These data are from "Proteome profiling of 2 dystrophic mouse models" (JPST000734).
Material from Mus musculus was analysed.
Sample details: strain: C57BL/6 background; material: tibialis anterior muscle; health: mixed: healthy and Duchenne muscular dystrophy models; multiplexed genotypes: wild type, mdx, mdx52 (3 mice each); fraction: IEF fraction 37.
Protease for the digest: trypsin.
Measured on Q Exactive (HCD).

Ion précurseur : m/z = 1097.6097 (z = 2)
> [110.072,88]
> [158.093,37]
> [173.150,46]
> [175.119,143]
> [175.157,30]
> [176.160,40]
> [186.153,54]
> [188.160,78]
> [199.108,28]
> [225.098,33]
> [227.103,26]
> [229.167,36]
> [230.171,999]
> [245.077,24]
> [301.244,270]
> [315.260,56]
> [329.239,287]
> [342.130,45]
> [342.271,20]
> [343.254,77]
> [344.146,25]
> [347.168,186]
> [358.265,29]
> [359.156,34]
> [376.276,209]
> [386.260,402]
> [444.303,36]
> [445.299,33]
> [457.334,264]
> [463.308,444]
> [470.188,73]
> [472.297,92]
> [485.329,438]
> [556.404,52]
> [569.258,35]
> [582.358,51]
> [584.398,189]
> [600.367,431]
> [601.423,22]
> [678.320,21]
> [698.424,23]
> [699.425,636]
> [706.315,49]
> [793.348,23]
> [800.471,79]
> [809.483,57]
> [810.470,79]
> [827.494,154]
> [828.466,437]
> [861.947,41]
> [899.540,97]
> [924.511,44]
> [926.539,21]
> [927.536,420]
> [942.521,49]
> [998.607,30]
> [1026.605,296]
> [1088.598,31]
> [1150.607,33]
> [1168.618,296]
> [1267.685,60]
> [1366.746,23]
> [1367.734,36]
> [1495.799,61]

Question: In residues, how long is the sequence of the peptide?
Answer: Its length is 16 residues.

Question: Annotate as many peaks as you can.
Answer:
376.28	y1 +K(+229.16)
463.31	y2 +S
600.37	y3 +H
827.49	y5 +QV
942.52	y6 +D
1168.62	y8 +PE
1267.69	y9 +V
1366.75	y10 +V
329.24	b1 +(+229.16)-V
386.26	b2 +G
485.33	b3 +V
584.40	b4 +V
699.43	b5 +D
828.47	b6 +E
927.54	b7 +V
1026.61	b8 +V
1367.73	b11 +PED
1495.80	b12 +Q
445.30	y2-H2O
582.36	y3-H2O
809.48	y5-H2O
924.51	y6-H2O
1150.61	y8-H2O
301.24	a1
358.27	a2
457.33	a3
556.40	a4
800.47	a6
899.54	a7
998.61	a8
1088.60	p-H2O^2
199.11	int(PE-CO)
225.10	int(HS)
227.10	int(PE)
245.08	int(DE)
342.13	int(PED)
344.15	int(VDE)
470.19	int(PEDQ)
569.26	int(PEDQV)
706.32	int(PEDQVH)
110.07	H immonium
230.17	cleaved tag

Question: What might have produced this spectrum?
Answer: (+229.16)-VGVVDEVVPEDQVHSK(+229.16)
Estimated probability: 0.99
Runners-up: none

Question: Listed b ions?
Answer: b1, b2, b3, b4, b5, b6, b7, b8, b11 and b12.

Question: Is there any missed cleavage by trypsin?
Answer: The peptide contains none.